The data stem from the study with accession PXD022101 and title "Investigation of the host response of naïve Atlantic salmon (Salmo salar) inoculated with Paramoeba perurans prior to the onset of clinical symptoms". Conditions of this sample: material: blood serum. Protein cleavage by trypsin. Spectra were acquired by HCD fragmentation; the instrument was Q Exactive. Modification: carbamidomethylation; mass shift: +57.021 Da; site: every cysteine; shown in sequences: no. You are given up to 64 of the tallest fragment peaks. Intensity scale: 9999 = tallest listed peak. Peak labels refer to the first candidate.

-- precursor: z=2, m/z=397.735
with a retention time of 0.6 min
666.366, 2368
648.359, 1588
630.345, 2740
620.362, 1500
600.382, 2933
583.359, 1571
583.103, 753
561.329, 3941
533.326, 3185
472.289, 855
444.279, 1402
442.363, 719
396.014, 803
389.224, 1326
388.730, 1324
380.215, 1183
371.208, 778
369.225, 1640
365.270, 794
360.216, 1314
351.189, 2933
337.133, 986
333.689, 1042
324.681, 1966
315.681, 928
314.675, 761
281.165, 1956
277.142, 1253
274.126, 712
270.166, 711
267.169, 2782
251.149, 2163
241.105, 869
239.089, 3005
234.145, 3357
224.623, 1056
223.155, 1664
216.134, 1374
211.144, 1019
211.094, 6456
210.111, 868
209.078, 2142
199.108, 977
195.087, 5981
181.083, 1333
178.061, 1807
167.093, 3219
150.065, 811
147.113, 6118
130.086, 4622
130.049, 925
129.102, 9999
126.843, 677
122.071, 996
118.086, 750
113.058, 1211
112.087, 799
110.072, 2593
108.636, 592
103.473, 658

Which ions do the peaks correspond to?
110.072: Imm-H
112.087: Imm-R-NH3
129.102: y1-H2O
130.086: y1-NH3
147.113: y1
167.093: a2
195.087: b2
211.144: internal PL
216.134: y2-H2O
224.623: b4++
234.145: y2
281.165: b5++
315.681: b6-H2O++
324.681: b6++
351.189: b3
360.216: y6-H2O++
369.225: y6++
388.730: prec-H2O++
389.224: prec-NH3++
444.279: y4
561.329: b5
583.359: y5-NH3
600.382: y5
620.362: a6
630.345: b6-H2O
648.359: b6

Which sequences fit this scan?
GHRPLSK
Reliability: 0.99
Other contenders: -

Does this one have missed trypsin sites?
Zero missed sites.

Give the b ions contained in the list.
b2, b3, b4, b5 and b6.

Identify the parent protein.
Fibrinogen beta chain (LOC106590856, A0A1S3QC25), residues 39 to 45.